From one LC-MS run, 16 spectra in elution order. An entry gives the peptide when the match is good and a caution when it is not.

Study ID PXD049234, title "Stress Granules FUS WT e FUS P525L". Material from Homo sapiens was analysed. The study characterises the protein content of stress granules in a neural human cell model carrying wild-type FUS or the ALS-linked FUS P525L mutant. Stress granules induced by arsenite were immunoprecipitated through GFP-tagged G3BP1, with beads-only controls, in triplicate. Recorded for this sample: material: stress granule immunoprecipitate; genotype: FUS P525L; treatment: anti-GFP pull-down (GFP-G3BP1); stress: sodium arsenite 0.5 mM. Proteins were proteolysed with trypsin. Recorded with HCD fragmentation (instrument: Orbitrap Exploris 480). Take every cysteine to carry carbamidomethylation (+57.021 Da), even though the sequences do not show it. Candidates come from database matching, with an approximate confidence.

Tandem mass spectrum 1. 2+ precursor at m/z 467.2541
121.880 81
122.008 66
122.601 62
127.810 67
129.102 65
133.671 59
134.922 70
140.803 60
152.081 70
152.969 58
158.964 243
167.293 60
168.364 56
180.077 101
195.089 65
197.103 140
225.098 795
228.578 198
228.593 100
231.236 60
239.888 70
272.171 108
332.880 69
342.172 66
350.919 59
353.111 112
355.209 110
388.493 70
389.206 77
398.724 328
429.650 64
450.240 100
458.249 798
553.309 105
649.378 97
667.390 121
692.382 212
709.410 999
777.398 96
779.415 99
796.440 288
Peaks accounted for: 272.171 [y2]; 709.410 [y6]; 355.209 [y6(2+)]; 796.440 [y7]; 398.724 [y7(2+)]; 225.098 [b2]; 692.382 [y6-NH3]; 779.415 [y7-NH3]; 197.103 [a2]; 458.249 [p-H2O(2+)]
Peptide: HSPSPRPR - 0.90

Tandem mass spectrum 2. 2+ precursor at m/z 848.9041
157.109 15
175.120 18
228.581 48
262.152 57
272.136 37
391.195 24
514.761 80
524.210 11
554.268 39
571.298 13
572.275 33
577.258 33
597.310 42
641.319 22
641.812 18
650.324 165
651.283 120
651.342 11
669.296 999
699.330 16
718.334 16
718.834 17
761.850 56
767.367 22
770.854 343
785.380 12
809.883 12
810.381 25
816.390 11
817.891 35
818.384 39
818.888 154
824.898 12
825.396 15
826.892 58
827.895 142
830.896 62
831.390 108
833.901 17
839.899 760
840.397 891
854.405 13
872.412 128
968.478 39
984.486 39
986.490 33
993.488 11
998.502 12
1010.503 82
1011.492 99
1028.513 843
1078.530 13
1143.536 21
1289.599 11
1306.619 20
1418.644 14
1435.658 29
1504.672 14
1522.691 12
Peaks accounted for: 175.120 [y1]; 262.152 [y2]; 391.195 [y3]; 577.258 [y5]; 1028.513 [y9]; 514.761 [y9(2+)]; 1143.536 [y10]; 572.275 [y10(2+)]; 650.324 [y11(2+)]; 554.268 [b6]; 669.296 [b7]; 1306.619 [b13]; 1435.658 [b14]; 718.334 [b14(2+)]; 1522.691 [b15]; 761.850 [b15(2+)]; 157.109 [y1-H2O]; 816.390 [y7-H2O]; 1010.503 [y9-H2O]; 1011.492 [y9-NH3]; 641.319 [y11-H2O(2+)]; 641.812 [y11-NH3(2+)]; 699.330 [y12-NH3(2+)]; 651.283 [b7-H2O]; 1289.599 [b13-NH3]; 1418.644 [b14-NH3]; 1504.672 [b15-H2O]; 839.899 [p-H2O(2+)]; 840.397 [p-NH3(2+)]; 272.136 [int DR]; 718.834 [b14(2+) M+1]
Peptide: AGPGDRDPPTRGEESR - 0.90

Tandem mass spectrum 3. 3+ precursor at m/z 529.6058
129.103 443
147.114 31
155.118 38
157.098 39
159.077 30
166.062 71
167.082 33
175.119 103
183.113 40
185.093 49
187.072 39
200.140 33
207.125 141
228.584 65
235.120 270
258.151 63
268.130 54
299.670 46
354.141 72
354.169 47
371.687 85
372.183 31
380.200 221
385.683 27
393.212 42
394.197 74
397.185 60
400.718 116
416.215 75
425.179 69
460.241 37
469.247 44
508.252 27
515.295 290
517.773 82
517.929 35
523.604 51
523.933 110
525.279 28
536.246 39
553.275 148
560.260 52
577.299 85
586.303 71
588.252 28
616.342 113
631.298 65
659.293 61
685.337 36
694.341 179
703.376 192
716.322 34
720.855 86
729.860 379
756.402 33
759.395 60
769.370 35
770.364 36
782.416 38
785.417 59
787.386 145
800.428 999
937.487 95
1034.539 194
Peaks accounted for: 175.119 [y1]; 515.295 [y5]; 258.151 [y5(2+)]; 616.342 [y6]; 703.376 [y7]; 800.428 [y8]; 400.718 [y8(2+)]; 937.487 [y9]; 469.247 [y9(2+)]; 1034.539 [y10]; 517.773 [y10(2+)]; 586.303 [y11(2+)]; 694.341 [y13(2+)]; 729.860 [y14(2+)]; 200.140 [b2]; 416.215 [b4]; 553.275 [b5]; 787.386 [b7]; 394.197 [b7(2+)]; 299.670 [y6-H2O(2+)]; 782.416 [y8-H2O]; 460.241 [y9-H2O(2+)]; 577.299 [y11-H2O(2+)]; 685.337 [y13-H2O(2+)]; 720.855 [y14-H2O(2+)]; 183.113 [b2-NH3]; 536.246 [b5-NH3]; 769.370 [b7-H2O]; 770.364 [b7-NH3]; 385.683 [b7-NH3(2+)]; 525.279 [a5]; 759.395 [a7]; 523.604 [p-H2O(3+)]; 523.933 [p-NH3(3+)]; 157.098 [int PS-CO]; 167.082 [int PS-H2O]; 185.093 [int PS]; 207.125 [int HP-CO]; 235.120 [int HP]; 354.141 [int TDH]; 425.179 [int ATDH]
Peptide: KATDHPHPSTPATAR - 0.99

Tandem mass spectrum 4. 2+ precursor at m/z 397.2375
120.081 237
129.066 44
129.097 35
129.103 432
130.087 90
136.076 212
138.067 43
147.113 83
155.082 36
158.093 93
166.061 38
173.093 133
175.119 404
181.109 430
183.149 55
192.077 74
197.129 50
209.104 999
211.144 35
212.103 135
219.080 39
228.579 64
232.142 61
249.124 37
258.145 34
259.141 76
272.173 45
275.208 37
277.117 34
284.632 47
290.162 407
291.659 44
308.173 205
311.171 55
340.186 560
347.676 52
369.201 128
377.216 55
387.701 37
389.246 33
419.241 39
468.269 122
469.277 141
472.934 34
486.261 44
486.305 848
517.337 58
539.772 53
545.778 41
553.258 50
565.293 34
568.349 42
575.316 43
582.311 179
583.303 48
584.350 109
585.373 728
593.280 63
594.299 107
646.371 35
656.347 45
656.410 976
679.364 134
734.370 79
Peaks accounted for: 175.119 [y1]; 486.305 [y4]; 585.373 [y5]; 656.410 [y6]; 209.104 [b2]; 308.173 [b3]; 158.093 [y1-NH3]; 259.141 [y2-NH3]; 469.277 [y4-NH3]; 568.349 [y5-NH3]; 290.162 [b3-H2O]; 181.109 [a2]; 197.129 [int VP]
Peptide: HAVPITR - 0.99
Likely also present: LPNVHGR (2+), giving 211.144 [b2]; 232.142 [y2]; 369.201 [y3]; 468.269 [y4]; 582.311 [y5]; 679.364 [y6]

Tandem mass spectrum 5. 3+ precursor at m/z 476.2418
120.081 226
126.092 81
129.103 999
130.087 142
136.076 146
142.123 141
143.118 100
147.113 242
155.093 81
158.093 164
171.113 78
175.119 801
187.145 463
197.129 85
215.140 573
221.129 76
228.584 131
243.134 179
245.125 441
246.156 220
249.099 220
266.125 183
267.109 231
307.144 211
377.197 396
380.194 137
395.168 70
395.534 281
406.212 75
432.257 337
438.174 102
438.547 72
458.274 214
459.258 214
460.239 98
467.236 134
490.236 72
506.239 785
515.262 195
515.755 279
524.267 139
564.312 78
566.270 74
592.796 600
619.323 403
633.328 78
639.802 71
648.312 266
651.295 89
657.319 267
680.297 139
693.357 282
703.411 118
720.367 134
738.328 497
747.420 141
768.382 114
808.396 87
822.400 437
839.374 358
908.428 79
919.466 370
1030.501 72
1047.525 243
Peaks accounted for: 175.119 [y1]; 246.156 [y2]; 377.197 [y3]; 506.239 [y4]; 619.323 [y5]; 747.420 [y6]; 919.466 [y8]; 460.239 [y8(2+)]; 1047.525 [y9]; 524.267 [y9(2+)]; 592.796 [y10(2+)]; 395.534 [y10(3+)]; 657.319 [y11(2+)]; 438.547 [y11(3+)]; 243.134 [b2]; 380.194 [b3]; 680.297 [b6]; 808.396 [b7]; 158.093 [y1-NH3]; 1030.501 [y9-NH3]; 515.262 [y9-H2O(2+)]; 515.755 [y9-NH3(2+)]; 648.312 [y11-H2O(2+)]; 490.236 [b4-H2O]; 215.140 [a2]; 249.099 [int EH-H2O]; 266.125 [int HQ]; 267.109 [int EH]; 395.168 [int EHQ]; 438.174 [int HQGD]
Peptide: IEHQGDKLEMAR - 0.99

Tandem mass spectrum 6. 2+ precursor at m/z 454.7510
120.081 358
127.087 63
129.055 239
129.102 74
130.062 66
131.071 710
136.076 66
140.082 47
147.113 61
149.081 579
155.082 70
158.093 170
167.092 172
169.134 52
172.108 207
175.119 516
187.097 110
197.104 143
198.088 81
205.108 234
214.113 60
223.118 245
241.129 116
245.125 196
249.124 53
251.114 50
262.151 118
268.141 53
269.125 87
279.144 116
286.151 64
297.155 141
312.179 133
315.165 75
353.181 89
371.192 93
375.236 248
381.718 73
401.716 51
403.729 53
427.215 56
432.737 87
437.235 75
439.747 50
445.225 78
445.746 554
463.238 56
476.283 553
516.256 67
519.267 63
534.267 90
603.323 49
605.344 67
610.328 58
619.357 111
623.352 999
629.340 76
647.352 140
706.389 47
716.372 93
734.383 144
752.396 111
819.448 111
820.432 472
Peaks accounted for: 175.119 [y1]; 262.151 [y2]; 534.267 [y5]; 375.236 [b3]; 647.352 [b6]; 734.383 [b7]; 158.093 [y1-NH3]; 245.125 [y2-NH3]; 516.256 [y5-H2O]; 629.340 [b6-H2O]; 716.372 [b7-H2O]; 619.357 [a6]; 706.389 [a7]; 445.746 [p-H2O(2+)]; 297.155 [int VQS-H2O]; 315.165 [int VQS]; 120.081 [imm. F]
Peptide: KFVQSGSR - 0.40; alternatively RVYDISR - 0.10; alternatively other - 0.50
More than one peptide fits the precursor and some of the fragments.

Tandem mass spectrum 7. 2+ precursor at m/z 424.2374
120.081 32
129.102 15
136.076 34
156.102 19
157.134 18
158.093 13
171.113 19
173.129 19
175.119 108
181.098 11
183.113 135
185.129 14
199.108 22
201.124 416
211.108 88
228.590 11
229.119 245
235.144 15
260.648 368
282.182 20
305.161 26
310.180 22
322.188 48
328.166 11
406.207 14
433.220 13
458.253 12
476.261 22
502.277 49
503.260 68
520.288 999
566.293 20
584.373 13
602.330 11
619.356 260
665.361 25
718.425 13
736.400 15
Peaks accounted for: 175.119 [y1]; 322.188 [y2]; 520.288 [y4]; 260.648 [y4(2+)]; 619.356 [y5]; 310.180 [y5(2+)]; 718.425 [y6]; 229.119 [b2]; 158.093 [y1-NH3]; 305.161 [y2-NH3]; 406.207 [y3-NH3]; 502.277 [y4-H2O]; 503.260 [y4-NH3]; 602.330 [y5-NH3]; 211.108 [b2-H2O]; 201.124 [a2]; 171.113 [int PT-CO]; 181.098 [int PT-H2O]; 199.108 [int PT]; 120.081 [imm. F]
Peptide: EVVPTFR - 0.99

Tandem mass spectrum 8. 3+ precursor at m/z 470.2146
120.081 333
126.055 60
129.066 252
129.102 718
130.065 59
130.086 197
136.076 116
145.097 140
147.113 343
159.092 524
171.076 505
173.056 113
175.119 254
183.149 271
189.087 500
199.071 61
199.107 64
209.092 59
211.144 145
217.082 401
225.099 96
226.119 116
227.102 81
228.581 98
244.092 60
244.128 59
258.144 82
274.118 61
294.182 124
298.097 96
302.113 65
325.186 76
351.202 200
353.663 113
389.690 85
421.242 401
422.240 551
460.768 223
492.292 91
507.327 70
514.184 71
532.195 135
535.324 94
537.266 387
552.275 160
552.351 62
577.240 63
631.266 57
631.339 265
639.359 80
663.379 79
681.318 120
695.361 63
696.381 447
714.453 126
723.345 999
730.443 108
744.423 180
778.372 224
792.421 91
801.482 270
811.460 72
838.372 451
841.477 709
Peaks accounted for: 175.119 [y1]; 226.119 [y3(2+)]; 552.275 [y4]; 681.318 [y5]; 778.372 [y6]; 389.690 [y6(2+)]; 298.097 [b2]; 532.195 [b4]; 631.266 [b5]; 514.184 [b4-H2O]; 120.081 [imm. F]
Peptide: HCSFVPETFER - 0.90

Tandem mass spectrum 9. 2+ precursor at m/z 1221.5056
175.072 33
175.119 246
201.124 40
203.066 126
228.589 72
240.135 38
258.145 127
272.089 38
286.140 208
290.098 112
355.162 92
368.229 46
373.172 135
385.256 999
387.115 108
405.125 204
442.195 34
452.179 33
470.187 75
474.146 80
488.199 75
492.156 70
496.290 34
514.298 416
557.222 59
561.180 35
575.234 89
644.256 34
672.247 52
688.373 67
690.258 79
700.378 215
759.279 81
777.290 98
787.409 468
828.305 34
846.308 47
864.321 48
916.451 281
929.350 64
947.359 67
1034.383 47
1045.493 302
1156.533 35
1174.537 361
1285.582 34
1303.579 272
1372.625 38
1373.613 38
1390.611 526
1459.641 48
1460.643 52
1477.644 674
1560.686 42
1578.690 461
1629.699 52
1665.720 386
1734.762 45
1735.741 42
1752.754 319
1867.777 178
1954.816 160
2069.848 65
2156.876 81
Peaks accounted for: 175.119 [y1]; 385.256 [y3]; 514.298 [y4]; 700.378 [y5]; 787.409 [y6]; 916.451 [y7]; 1045.493 [y8]; 1174.537 [y9]; 1303.579 [y10]; 1390.611 [y11]; 1477.644 [y12]; 1578.690 [y13]; 1665.720 [y14]; 1752.754 [y15]; 1867.777 [y16]; 1954.816 [y17]; 2069.848 [y18]; 2156.876 [y19]; 286.140 [b3]; 373.172 [b4]; 488.199 [b5]; 575.234 [b6]; 690.258 [b7]; 777.290 [b8]; 864.321 [b9]; 368.229 [y3-NH3]; 496.290 [y4-H2O]; 1156.533 [y9-H2O]; 1459.641 [y12-H2O]; 1560.686 [y13-H2O]; 1735.741 [y15-NH3]; 355.162 [b4-H2O]; 470.187 [b5-H2O]; 557.222 [b6-H2O]; 672.247 [b7-H2O]; 759.279 [b8-H2O]; 846.308 [b9-H2O]; 947.359 [b10-H2O]; 1034.383 [b11-H2O]; 258.145 [a3]; 175.072 [int SS]; 201.124 [int IS]; 203.066 [int SD]; 272.089 [int SDS-H2O]; 290.098 [int SDS]; 405.125 [int SDSD]; 1460.643 [y12-H2O M+1]
Peptide: DGISDSDSSTSSEEEESWEPLR - 0.99

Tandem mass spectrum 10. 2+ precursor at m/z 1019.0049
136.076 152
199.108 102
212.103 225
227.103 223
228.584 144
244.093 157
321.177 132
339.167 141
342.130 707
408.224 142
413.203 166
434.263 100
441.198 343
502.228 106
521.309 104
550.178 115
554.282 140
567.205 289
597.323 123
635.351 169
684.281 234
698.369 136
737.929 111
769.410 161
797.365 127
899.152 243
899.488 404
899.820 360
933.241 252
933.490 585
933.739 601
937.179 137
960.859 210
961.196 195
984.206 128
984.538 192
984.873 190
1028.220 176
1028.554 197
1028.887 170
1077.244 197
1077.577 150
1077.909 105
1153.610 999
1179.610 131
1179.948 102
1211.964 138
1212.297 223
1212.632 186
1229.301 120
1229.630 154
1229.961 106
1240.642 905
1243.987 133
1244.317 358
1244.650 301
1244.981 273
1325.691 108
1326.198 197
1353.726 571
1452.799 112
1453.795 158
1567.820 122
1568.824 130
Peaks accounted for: 321.177 [y3]; 434.263 [y4]; 597.323 [y5]; 698.369 [y6]; 769.410 [y7]; 1153.610 [y11]; 1240.642 [y12]; 1353.726 [y13]; 1452.799 [y14]; 1567.820 [y15]; 244.093 [b2]; 684.281 [b6]; 797.365 [b7]; 567.205 [b5-H2O]; 342.130 [int PED]; 441.198 [int PEDV]; 554.282 [int PEDVL]; 136.076 [imm. Y]; 1453.795 [y14 M+1]; 1568.824 [y15 M+1]
Peptide: ENPEDVLSPTSVATYLSSK - 0.99

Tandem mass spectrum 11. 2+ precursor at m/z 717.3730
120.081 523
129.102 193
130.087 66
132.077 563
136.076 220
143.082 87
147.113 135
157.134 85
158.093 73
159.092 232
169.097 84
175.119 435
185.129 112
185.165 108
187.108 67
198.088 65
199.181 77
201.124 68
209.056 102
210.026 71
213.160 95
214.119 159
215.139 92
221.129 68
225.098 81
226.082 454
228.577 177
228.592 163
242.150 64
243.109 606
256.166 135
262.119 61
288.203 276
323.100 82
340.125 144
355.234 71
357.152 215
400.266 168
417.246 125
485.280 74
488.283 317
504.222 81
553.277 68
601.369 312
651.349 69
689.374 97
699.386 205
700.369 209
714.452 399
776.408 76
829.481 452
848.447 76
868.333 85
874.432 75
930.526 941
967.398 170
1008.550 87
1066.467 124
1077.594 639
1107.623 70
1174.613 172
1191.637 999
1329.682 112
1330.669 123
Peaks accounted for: 175.119 [y1]; 288.203 [y2]; 417.246 [y3]; 488.283 [y4]; 601.369 [y5]; 714.452 [y6]; 829.481 [y7]; 930.526 [y8]; 1077.594 [y9]; 1191.637 [y10]; 243.109 [b2]; 357.152 [b3]; 504.222 [b4]; 158.093 [y1-NH3]; 1174.613 [y10-NH3]; 651.349 [y11-H2O(2+)]; 225.098 [b2-H2O]; 226.082 [b2-NH3]; 340.125 [b3-NH3]; 157.134 [int LA-CO]; 185.129 [int LA]; 262.119 [int NF]; 120.081 [imm. F]
Peptide: NQNFTDLLAELR - 0.99
Likely also present: AAALVLQTIWGYK (2+), giving 143.082 [b2]; 147.113 [y1]; 214.119 [b3]; 553.277 [y4]; 1008.550 [y8]; 1107.623 [y9]

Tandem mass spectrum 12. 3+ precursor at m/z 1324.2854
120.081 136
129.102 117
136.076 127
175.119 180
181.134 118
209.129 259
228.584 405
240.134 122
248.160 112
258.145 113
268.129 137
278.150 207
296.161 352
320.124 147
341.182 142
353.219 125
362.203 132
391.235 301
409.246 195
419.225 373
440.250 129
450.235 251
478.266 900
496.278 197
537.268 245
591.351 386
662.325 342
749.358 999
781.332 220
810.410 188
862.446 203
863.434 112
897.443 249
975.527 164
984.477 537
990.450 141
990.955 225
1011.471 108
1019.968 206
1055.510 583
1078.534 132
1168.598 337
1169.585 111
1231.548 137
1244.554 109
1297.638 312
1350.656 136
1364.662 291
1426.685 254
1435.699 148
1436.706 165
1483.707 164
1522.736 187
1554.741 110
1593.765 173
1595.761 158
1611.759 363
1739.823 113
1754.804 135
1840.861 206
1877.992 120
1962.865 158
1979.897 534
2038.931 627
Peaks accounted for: 175.119 [y1]; 810.410 [y7]; 897.443 [y8]; 984.477 [y9]; 1055.510 [y10]; 1168.598 [y11]; 1297.638 [y12]; 1426.685 [y13]; 1554.741 [y14]; 1611.759 [y15]; 1739.823 [y16]; 1840.861 [y17]; 1595.761 [y28(2+)]; 320.124 [b3]; 781.332 [b6]; 1593.765 [y15-H2O]; 341.182 [int PDK]; 120.081 [imm. F]; 136.076 [imm. Y]
Peptide: GFDFQWPQPDKPMFFYVTQGQEEIASSGTSYLNR - 0.90

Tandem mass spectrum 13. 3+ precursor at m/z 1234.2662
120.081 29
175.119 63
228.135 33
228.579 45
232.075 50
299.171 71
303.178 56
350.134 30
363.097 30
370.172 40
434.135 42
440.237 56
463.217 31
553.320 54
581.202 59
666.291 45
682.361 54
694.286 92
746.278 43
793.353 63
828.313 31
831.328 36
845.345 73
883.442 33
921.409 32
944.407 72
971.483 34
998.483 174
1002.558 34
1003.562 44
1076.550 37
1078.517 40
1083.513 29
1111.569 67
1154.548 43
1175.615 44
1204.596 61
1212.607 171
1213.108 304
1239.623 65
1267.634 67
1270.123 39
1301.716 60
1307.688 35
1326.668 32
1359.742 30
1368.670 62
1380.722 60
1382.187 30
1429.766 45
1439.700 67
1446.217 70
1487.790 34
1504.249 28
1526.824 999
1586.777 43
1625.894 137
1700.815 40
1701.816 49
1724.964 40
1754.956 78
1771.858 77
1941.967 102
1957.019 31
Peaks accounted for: 175.119 [y1]; 303.178 [y2]; 440.237 [y3]; 553.320 [y4]; 682.361 [y5]; 998.483 [y8]; 1111.569 [y9]; 1239.623 [y10]; 1368.670 [y11]; 1439.700 [y12]; 1586.777 [y13]; 1700.815 [y14]; 1771.858 [y15]; 1941.967 [y17]; 971.483 [y17(2+)]; 1212.607 [y22(2+)]; 1270.123 [y23(2+)]; 1326.668 [y24(2+)]; 1504.249 [y27(2+)]; 232.075 [b2]; 434.135 [b4]; 581.202 [b5]; 694.286 [b6]; 793.353 [b7]; 921.409 [b8]; 1382.187 [y25-NH3(2+)]; 1446.217 [y26-NH3(2+)]; 666.291 [a6]; 299.171 [int NAI]; 350.134 [int SDF]; 363.097 [int CSD]; 370.172 [int PSNA]; 463.217 [int SDFL]; 120.081 [imm. F]; 1213.108 [y22(2+) M+1]; 1701.816 [y14 M+1]
Peptide: ACSDFLVQQLDPSNAIGIANFAEQIGCVELHQR - 0.99

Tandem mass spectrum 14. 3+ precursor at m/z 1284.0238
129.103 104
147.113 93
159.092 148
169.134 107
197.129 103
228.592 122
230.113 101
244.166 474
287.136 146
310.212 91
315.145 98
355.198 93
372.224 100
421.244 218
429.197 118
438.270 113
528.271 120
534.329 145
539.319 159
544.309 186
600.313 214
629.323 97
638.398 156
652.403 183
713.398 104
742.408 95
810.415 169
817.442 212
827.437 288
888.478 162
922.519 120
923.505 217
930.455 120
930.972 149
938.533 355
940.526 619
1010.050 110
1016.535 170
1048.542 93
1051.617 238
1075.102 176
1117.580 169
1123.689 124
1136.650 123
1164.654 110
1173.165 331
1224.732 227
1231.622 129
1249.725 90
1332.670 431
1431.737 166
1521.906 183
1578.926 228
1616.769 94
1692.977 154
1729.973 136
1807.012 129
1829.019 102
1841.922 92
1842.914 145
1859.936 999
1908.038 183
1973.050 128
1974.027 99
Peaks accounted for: 147.113 [y1]; 244.166 [y2]; 372.224 [y3]; 544.309 [y5]; 817.442 [y8]; 888.478 [y9]; 1016.535 [y10]; 1117.580 [y11]; 1231.622 [y12]; 1332.670 [y13]; 1431.737 [y14]; 1859.936 [y18]; 600.313 [b5]; 713.398 [b6]; 827.437 [b7]; 940.526 [b8]; 1136.650 [b10]; 1249.725 [b11]; 1807.012 [b16]; 129.103 [y1-H2O]; 355.198 [y3-NH3]; 1841.922 [y18-H2O]; 1842.914 [y18-NH3]; 197.129 [b2-H2O]; 810.415 [b7-NH3]; 922.519 [b8-H2O]; 923.505 [b8-NH3]; 230.113 [int TQ]; 287.136 [int SQA]; 310.212 [int LPV]; 315.145 [int WQ]; 429.197 [int PTTE]; 438.270 [int LNLP]; 539.319 [int PVITQ]; 652.403 [int PVITQI]; 159.092 [imm. W]
Peptide: ITWQALNLPVITQISQALPTTEVTNTQASSVTAQPK - 0.99

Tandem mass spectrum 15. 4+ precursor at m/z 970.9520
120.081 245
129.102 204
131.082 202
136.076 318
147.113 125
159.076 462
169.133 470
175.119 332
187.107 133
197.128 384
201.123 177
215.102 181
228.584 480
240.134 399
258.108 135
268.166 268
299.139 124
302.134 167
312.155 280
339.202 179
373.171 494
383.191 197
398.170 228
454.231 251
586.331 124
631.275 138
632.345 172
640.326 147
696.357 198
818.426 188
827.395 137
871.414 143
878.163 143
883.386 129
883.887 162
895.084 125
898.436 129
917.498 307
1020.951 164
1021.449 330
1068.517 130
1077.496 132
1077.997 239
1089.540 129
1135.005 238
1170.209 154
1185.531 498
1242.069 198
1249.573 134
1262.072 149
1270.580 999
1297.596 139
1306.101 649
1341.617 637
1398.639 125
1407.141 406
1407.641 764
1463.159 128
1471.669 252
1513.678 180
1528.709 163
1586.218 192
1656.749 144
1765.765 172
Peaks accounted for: 175.119 [y1]; 632.345 [y5]; 818.426 [y6]; 917.498 [y7]; 1089.540 [y9]; 1249.573 [y10]; 1513.678 [y12]; 1765.765 [y14]; 883.386 [y14(2+)]; 1020.951 [y16(2+)]; 1077.496 [y17(2+)]; 1135.005 [y18(2+)]; 1185.531 [y19(2+)]; 1242.069 [y20(2+)]; 1306.101 [y22(2+)]; 1407.141 [y24(2+)]; 1471.669 [y25(2+)]; 1656.749 [y29(2+)]; 1170.209 [y31(3+)]; 159.076 [b2]; 373.171 [b4]; 640.326 [b7]; 1068.517 [b11]; 1262.072 [y21-NH3(2+)]; 1297.596 [y22-NH3(2+)]; 1463.159 [y25-NH3(2+)]; 240.134 [b3-H2O]; 131.082 [a2]; 169.133 [int PV-CO]; 187.107 [int SV]; 197.128 [int PV]; 215.102 [int VD]; 258.108 [int AAD]; 268.166 [int PVA]; 302.134 [int SVD]; 312.155 [int VDP]; 339.202 [int PVAA]; 383.191 [int DPVA]; 454.231 [int PVAAD]; 120.081 [imm. F]; 136.076 [imm. Y]; 883.887 [y14(2+) M+1]; 1021.449 [y16(2+) M+1]; 1077.997 [y17(2+) M+1]; 1407.641 [y24(2+) M+1]
Peptide: ASVDPVAADLEMAAGLTDIFQHDTYCGDVWNTNKR - 0.98

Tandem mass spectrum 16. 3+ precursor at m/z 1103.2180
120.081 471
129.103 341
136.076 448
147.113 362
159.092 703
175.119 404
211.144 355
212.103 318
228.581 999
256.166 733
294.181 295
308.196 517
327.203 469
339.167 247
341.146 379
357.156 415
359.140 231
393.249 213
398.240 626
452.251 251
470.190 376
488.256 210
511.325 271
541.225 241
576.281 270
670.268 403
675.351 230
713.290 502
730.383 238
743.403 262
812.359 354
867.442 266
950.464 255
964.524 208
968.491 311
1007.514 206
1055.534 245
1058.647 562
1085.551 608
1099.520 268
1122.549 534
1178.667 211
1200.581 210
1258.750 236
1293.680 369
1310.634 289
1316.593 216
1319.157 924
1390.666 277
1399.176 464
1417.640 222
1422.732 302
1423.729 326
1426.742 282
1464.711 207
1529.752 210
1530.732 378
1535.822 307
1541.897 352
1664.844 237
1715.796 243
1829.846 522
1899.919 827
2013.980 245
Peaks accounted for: 175.119 [y1]; 488.256 [y4]; 730.383 [y6]; 867.442 [y7]; 968.491 [y8]; 1099.520 [y9]; 1529.752 [y13]; 1715.796 [y15]; 1829.846 [y16]; 2013.980 [y18]; 1319.157 [y24(2+)]; 1399.176 [y25(2+)]; 256.166 [b3]; 327.203 [b4]; 398.240 [b5]; 511.325 [b6]; 1310.634 [y24-NH3(2+)]; 1390.666 [y25-NH3(2+)]
Peptide: AALAALCPGDLIQAINGESTELMTHLEAQNR - 0.99